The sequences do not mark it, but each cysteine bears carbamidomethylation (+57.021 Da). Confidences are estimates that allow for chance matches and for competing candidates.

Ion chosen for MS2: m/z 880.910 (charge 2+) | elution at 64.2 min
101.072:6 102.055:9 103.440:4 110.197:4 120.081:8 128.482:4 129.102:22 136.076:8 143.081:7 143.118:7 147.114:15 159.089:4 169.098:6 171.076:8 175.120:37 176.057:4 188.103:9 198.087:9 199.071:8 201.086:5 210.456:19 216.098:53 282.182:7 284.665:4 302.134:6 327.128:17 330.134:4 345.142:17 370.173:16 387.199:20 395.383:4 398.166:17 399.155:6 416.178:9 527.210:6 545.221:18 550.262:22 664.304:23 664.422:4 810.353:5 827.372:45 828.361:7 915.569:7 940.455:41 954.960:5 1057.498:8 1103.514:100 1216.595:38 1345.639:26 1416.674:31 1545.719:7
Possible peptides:
#1 NTEAEIYLYNYPDR 99%
Calculated monoisotopic mass: 1759.8053 Da
Share of listed intensity explained: 78%
Cleavages seen: 11 of 13
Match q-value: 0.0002
Taxon: Clostridioides difficile
Order taken from the database: N1-T2, P12-D13
Ion assignments: {"102.055": "Imm-E", "136.076": "Imm-Y", "175.120": "y1+", "188.103": "a2+", "198.087": "b2-H2O+", "199.071": "b2-NH3+", "201.086": "int EA", "216.098": "b2+", "302.134": "int TEA", "327.128": "b3-H2O+", "345.142": "b3+", "370.173": "y3-NH3+", "387.199": "y3+", "398.166": "b4-H2O+", "399.155": "b4-NH3+", "416.178": "b4+", "527.210": "b5-H2O+", "545.221": "b5+", "550.262": "y4+", "664.304": "y5+", "810.353": "y6-NH3+", "827.372": "y6+", "940.455": "y7+", "1103.514": "y8+", "1216.595": "y9+", "1345.639": "y10+", "1416.674": "y11+", "1545.719": "y12+"}

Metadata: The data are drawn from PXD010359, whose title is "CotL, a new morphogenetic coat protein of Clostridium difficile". This sample is of Clostridioides difficile 630 origin. The proteins underwent trypsin digestion. Fragmentation: HCD; instrument: Q Exactive HF.